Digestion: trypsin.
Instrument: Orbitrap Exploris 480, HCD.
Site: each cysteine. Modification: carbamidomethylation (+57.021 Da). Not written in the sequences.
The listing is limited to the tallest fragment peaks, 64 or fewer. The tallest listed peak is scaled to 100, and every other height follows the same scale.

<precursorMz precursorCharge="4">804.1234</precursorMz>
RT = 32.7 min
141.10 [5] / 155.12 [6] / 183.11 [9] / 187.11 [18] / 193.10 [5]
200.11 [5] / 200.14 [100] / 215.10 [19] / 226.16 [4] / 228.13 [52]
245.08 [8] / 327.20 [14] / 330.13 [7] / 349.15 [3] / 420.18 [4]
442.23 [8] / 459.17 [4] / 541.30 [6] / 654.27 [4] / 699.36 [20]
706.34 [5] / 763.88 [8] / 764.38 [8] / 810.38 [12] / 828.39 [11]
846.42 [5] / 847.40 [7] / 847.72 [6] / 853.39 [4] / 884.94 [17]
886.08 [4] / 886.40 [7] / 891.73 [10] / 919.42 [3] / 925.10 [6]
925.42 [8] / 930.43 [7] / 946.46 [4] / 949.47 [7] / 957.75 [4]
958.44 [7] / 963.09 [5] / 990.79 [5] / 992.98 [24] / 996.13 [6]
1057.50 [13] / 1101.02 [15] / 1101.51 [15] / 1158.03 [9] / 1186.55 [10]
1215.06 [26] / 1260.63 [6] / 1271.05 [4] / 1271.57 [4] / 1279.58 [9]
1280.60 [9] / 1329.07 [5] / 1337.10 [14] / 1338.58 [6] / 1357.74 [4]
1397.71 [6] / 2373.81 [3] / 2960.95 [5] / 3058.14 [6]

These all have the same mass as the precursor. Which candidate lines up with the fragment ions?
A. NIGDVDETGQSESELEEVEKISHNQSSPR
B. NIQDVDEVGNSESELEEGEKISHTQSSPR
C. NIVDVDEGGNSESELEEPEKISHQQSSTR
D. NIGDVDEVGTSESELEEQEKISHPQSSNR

Option C. The b and y ions that match come to 2 for A, 4 for B, 25 for C and 4 for D.

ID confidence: 99%
Identified fragments:
187.11  internal VD-28
200.14  a2
215.10  internal VD
228.13  b2
245.08  internal DE
327.20  b3
330.13  internal DVD
442.23  b4
459.17  internal DVDE
541.30  b5
699.36  y12^2
706.34  y6
763.88  y13^2
764.38  y13^2 M+1
810.38  y22^3
828.39  y14^2
853.39  y23^3
884.94  y15^2
891.73  y24^3
930.43  y8
949.47  y16^2
963.09  y26^3
992.98  y17^2
996.13  y27^3
1057.50  y18^2
1101.02  y19^2
1158.03  y20^2
1186.55  y21^2
1215.06  y22^2
1271.05  y23-17^2
1279.58  y23^2
1337.10  y24^2
1397.71  y12